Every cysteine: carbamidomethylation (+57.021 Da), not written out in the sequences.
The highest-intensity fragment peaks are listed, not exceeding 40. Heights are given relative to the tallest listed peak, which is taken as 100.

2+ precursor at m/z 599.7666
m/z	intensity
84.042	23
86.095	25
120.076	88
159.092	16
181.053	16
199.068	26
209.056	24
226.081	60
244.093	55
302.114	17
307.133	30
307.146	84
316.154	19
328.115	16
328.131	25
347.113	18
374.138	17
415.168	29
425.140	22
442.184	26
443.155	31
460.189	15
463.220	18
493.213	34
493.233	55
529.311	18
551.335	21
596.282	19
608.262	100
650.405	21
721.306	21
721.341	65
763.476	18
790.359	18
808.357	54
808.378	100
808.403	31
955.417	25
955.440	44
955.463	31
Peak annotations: y2 +CK at 307.146; y3 +W at 493.213; y4 +D at 608.262; y5 +L at 721.341; y6 +S at 808.357; y7 +F at 955.440; b2 +EN at 244.093; y6-18 at 790.359; b2-18 at 226.081; b3-17 at 374.138; b4-18 at 460.189; int(DW) at 302.114; int(SLD) at 316.154; int(FSLD) at 463.220; Imm-L/I at 86.095; Imm-W at 159.092
Proposed peptide: ENFSLDWCK
Probability correct: 0.99
Formula: C53H75N13O17S
Error: +5.2 ppm
Cleavages seen: 6 of 8
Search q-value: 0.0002
Protein's organism: Homo sapiens
Residues whose order the peaks leave open: E1-N2, C8-K9

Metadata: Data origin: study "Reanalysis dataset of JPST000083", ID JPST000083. Organism(s): Homo sapiens. Conditions of this sample: strain: 414C2 induced pluripotent stem cell line; material: cells. The digest was prepared with trypsin. Data acquired on TripleTOF 5600.